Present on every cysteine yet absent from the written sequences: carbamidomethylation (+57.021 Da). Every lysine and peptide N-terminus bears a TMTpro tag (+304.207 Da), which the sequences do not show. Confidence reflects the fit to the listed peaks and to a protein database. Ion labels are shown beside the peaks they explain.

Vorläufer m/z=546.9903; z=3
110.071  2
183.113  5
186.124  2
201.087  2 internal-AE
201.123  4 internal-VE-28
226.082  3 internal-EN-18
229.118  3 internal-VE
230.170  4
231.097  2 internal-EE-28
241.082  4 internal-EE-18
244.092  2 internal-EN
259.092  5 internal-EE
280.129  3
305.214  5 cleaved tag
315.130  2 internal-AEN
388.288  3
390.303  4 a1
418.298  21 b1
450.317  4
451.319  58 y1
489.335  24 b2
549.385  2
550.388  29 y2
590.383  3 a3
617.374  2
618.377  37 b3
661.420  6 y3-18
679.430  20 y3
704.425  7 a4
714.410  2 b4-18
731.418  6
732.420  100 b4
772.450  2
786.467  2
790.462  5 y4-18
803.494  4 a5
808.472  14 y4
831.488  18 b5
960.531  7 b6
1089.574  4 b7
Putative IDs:
- IAENVEEVK 99%
Modified residues: only the fixed ones
Calculated monoisotopic mass: 1637.9485 Da
Precursor mass error: +0.3 ppm
Intensity explained: 92%
Organism: Rattus norvegicus
Observed mass: 1637.949 Da

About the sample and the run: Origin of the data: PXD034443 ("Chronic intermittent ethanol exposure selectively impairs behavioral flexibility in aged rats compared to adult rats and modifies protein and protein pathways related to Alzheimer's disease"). Derived from Rattus norvegicus. Sample conditions: material: hippocampus; time: young adult (8 weeks old at start); tmt mix: ethanol gavage and water gavage rats; fraction: 18. enzyme=trypsin. Data were collected on Q Exactive HF.